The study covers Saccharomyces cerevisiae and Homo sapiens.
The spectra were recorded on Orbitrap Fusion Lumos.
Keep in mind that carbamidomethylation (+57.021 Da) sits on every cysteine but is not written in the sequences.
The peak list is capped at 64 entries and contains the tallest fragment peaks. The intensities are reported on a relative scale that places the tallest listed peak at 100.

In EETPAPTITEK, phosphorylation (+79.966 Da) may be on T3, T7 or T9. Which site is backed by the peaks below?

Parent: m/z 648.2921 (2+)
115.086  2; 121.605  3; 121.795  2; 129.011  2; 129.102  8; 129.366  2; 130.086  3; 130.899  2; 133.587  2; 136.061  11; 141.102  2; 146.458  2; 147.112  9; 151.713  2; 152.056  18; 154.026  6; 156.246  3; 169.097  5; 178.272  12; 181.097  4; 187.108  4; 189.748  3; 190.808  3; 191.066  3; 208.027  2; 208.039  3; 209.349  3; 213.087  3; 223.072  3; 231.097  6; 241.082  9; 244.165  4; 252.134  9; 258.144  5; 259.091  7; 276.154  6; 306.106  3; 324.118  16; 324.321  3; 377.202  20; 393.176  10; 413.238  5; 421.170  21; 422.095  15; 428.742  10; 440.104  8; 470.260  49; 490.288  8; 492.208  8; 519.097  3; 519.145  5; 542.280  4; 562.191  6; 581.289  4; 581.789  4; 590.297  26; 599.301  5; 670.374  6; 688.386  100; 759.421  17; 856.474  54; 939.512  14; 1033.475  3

The answer is T3, corresponding to EET[Phospho]PAPTITEK. y(6) at 688.386, y(7) at 759.421 and y(8) at 856.474: consistent with T3, not with T7. Placement on T3 fits y(3) at 377.202, y(6) at 688.386 and y(8) at 856.474; placement on T9 does not.

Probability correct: 99%
Peak identities: 147.112 (y(1)), 276.154 (y(2)), 377.202 (y(3)), 490.288 (y(4)), 688.386 (y(6)), 759.421 (y(7)), 856.474 (y(8)), 428.742 (y(8)(2+)), 259.091 (b(2)), 440.104 (b(3)), 129.102 (y(1)-H2O), 130.086 (y(1)-NH3), 258.144 (y(2)-H2O), 670.374 (y(6)-H2O), 939.512 (y(9)-H3PO4), 470.260 (y(9)-H3PO4(2+)), 241.082 (b(2)-H2O), 422.095 (b(3)-H2O), 519.145 (b(4)-H2O), 231.097 (a(2)), 599.301 (precursor-H3PO4(2+)), 141.102 (internal PA-CO), 169.097 (internal PA), 413.238 (internal PTIT), 542.280 (internal PTITE)